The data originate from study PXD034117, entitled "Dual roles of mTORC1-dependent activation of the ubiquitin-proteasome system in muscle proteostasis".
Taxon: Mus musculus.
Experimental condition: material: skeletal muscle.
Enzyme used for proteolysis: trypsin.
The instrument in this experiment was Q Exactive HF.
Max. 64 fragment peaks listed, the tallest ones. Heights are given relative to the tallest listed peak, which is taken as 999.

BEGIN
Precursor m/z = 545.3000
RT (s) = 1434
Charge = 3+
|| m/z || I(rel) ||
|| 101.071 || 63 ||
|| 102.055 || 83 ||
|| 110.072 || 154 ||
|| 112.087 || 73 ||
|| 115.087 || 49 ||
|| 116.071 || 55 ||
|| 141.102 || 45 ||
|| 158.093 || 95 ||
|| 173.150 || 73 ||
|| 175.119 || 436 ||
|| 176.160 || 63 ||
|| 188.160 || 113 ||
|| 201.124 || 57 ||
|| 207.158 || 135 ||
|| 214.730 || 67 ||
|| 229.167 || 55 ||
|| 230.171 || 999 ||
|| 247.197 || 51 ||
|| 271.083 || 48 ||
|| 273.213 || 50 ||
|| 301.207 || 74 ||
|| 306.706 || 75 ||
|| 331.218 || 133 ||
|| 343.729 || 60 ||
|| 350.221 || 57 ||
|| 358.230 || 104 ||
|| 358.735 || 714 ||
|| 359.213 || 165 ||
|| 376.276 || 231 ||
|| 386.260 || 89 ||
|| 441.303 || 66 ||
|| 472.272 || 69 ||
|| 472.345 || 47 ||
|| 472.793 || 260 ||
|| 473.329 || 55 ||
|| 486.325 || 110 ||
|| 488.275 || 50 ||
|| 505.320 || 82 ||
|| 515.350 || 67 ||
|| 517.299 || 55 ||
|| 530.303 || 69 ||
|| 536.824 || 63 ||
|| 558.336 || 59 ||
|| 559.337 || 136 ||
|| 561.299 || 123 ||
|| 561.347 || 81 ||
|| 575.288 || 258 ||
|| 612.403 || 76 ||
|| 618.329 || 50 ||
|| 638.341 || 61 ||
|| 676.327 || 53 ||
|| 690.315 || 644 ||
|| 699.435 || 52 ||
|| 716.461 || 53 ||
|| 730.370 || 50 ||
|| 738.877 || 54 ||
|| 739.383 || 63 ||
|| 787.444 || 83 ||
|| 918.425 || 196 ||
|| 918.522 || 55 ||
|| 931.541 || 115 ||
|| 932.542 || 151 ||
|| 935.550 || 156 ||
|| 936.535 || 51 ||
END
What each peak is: [(175.119, "y1+ +R"), (716.461, "y4+ +SPK(+229.16)"), (358.735, "y4++"), (472.793, "y6++ +ID"), (530.303, "y7++ +D"), (638.341, "y9++ +TD"), (359.213, "b1+ +(+229.16)-E"), (575.288, "b3+ +TD"), (690.315, "b4+ +D"), (918.425, "b6+ +ID"), (158.093, "y1-NH3+"), (515.350, "y2-NH3+"), (612.403, "y3-NH3+"), (306.706, "y3-NH3++"), (699.435, "y4-NH3+"), (350.221, "y4-NH3++"), (331.218, "a1+"), (102.055, "imm E"), (112.087, "imm R-NH3"), (230.171, "intact tag")]
Best candidate: (+229.16)-ETDDIDSPK(+229.16)R (prob. 99%)
Mods: a TMT 6/10/11-plex tag on the N-terminus and a TMT 6/10/11-plex tag on K9
Elemental formula: C63[13C]8H118N16[15N]2O25
Matched intensity: 57%
Bond coverage: 5 of 9
Protein: LIM and calponin homology domains-containing protein 1 (Limch1, Q3UH68)
Taxon: Mus musculus
Precursor neutral mass: 1632.878 Da
Order not shown by the fragments: T2-D3, I5-D6, S7-K9